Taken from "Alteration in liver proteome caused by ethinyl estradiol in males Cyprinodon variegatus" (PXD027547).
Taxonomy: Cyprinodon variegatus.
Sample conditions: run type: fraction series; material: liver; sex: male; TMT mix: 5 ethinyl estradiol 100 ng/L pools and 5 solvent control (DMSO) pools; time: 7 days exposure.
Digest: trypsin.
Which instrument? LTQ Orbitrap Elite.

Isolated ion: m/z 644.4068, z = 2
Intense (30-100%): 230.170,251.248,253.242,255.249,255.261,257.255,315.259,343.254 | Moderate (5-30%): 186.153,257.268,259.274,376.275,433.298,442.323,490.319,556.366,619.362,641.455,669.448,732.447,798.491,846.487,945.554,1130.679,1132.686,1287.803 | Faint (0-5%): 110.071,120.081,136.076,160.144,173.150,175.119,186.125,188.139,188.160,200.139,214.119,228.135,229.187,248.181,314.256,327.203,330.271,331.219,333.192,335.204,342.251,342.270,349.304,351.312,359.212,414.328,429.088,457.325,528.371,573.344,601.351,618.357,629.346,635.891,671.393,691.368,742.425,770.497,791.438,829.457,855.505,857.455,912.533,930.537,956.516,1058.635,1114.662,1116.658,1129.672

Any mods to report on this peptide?
Yes. Mods: a TMT 6/10/11-plex tag on the N-terminus and a TMT 6/10/11-plex tag on K8.

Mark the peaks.
y1 at 376.28, y2 at 433.30, y3 at 490.32, y4 at 619.36, y5 at 732.45, y6 at 846.49, y7 at 945.55, b1 at 343.25, b2 at 442.32, b3 at 556.37, b4 at 669.45, b5 at 798.49, b6 at 855.51, b7 at 912.53, y4-18 at 601.35, y6-17 at 829.46, a1 at 315.26, a2 at 414.33, a3 at 528.37, a4 at 641.46, a5 at 770.50, prec-17^2+ at 635.89, prec at 1287.80, internal-VNL at 327.20, tag ion at 230.17

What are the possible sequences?
(+229.16)-IVNLEGGK(+229.16) (prob. 99%)

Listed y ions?
y1, y2, y3, y4, y5, y6 and y7.